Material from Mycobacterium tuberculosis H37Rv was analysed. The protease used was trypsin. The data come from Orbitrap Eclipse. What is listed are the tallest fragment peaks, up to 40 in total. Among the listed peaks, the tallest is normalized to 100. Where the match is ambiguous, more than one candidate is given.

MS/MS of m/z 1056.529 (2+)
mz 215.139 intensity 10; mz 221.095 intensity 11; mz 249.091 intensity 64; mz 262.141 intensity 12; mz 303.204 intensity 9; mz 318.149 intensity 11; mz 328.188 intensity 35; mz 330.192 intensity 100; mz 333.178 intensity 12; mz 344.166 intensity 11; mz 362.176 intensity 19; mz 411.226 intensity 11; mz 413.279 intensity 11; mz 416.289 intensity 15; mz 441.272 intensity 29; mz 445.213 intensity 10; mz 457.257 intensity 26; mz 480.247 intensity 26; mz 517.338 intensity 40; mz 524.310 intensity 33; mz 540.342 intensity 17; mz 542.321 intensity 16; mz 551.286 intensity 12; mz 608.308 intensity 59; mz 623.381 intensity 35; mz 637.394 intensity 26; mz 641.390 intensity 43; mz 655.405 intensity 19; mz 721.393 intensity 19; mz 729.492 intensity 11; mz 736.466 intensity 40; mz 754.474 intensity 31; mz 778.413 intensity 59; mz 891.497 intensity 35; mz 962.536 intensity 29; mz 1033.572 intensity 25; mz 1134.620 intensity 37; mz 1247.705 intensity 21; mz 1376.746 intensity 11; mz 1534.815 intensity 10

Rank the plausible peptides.
M[Oxidation]TLTDGTELTAALGIGAFADK
Match confidence: near certain, 99%

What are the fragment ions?
215.139: int. TL
221.095: a2+
249.091: b2+
262.141: y2+
333.178: y3+
344.166: b3-H2O+
362.176: b3+
445.213: b4-H2O+
480.247: y4+
551.286: y5+
608.308: y6+
721.393: y7+
778.413: y8+
891.497: y9+
962.536: y10+
1033.572: y11+
1134.620: y12+
1247.705: y13+
1376.746: y14+
1534.815: y16+

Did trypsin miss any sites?
None were missed.

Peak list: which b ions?
b2 and b3.

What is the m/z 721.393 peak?
mz=721.393; ion=y7+; description=the last 7 residues (IGAFADK), charge 1+